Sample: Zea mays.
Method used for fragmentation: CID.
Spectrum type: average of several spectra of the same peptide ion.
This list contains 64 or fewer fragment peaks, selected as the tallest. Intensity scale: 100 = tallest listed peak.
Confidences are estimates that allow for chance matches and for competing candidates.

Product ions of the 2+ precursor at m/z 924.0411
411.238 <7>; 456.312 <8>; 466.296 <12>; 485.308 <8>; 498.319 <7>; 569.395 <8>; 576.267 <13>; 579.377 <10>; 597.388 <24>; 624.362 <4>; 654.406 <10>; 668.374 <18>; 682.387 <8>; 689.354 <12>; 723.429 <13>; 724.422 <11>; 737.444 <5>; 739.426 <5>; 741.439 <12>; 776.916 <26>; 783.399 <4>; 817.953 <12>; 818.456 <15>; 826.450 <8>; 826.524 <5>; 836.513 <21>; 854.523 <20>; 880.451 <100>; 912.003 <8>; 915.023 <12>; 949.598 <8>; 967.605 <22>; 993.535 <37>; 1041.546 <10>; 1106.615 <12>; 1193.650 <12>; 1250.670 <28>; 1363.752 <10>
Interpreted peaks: [(411.238, "y3"), (668.374, "y6"), (783.399, "y7"), (880.451, "y8"), (993.535, "y9"), (1106.615, "y10"), (1193.650, "y11"), (1250.670, "y12"), (1363.752, "y13"), (817.953, "y16(2+)"), (597.388, "b6"), (654.406, "b7"), (741.439, "b8"), (854.523, "b9"), (967.605, "b10"), (466.296, "b5-H2O"), (579.377, "b6-H2O"), (723.429, "b8-H2O"), (836.513, "b9-H2O"), (949.598, "b10-H2O"), (569.395, "a6"), (826.524, "a9"), (915.023, "prec-H2O(2+)"), (724.422, "b8-H2O 13C"), (818.456, "y16(2+) 13C")]
Likeliest peptide: VIGTLLGSLLPDGTVHVR 0.99
Matched intensity: 79%; Bond coverage: 10 of 17; Residues whose order the peaks leave open: V1-I2, G3-L5, G13-V15, H16-R18